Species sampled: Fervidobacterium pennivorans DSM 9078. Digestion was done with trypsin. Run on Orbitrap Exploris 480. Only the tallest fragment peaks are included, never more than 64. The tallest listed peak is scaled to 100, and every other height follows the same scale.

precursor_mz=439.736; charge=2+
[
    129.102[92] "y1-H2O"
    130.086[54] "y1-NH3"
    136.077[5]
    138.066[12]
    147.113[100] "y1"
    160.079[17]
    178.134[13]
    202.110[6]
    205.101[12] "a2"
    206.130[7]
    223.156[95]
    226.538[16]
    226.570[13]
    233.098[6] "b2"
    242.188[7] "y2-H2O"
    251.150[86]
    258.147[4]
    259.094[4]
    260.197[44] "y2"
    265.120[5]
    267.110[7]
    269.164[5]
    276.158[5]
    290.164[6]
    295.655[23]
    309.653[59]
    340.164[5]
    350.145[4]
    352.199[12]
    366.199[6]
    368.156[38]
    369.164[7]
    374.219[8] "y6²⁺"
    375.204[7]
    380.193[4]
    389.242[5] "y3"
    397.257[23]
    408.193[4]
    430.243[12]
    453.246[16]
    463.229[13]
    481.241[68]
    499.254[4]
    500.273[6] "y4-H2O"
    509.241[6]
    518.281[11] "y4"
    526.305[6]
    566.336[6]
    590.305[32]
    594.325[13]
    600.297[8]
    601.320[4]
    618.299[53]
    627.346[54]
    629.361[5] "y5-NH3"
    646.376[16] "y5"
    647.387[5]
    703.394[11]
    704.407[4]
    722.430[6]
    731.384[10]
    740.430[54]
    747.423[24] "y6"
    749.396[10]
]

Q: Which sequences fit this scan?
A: MTKEELK, secure, 99%
Probably mixed in: HLTEHLK (2+), giving b2 at 251.150; b3 at 352.199; y3 at 397.257; b4 at 481.241; b5 at 618.299; y5 at 627.346; b6 at 731.384; y6 at 740.430